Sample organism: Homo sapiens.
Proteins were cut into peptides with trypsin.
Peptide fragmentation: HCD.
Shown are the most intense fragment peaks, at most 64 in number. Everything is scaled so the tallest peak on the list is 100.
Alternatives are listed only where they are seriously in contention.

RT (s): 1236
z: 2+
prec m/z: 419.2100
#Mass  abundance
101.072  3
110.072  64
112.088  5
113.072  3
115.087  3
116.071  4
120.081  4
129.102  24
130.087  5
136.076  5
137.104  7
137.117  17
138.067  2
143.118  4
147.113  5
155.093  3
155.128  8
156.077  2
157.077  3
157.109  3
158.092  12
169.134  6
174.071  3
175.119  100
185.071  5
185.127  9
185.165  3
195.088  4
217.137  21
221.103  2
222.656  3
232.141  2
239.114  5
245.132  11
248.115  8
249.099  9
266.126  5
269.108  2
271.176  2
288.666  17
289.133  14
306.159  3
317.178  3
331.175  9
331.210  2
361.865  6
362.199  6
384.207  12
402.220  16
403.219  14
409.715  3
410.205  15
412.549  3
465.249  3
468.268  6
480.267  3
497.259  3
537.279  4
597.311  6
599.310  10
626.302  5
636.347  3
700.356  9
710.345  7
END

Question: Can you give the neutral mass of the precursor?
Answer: Mass (neutral) 836.405 Da, computed as (m/z − 1.00728) × 2.

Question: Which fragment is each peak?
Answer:
y1	175.12
y2	232.14
y3	331.21
y4	468.27
y5	599.31
y6	700.36
b2	239.11
y1-H2O	157.11
y1-NH3	158.09
b2-H2O	221.10
precursor-H2O++	410.21
immonium H	110.07
immonium R-NH3	112.09

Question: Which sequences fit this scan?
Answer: {"HTMHVGR": "almost certain"}

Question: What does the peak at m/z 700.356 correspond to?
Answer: The identity of the m/z 700.356 peak is y6: the last 6 residues (TMHVGR), charge 1+.

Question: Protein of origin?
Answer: Cdc42 effector protein 4 (CDC42EP4, Q9H3Q1), residues 36 to 42; number of other genes with the same peptide: 1.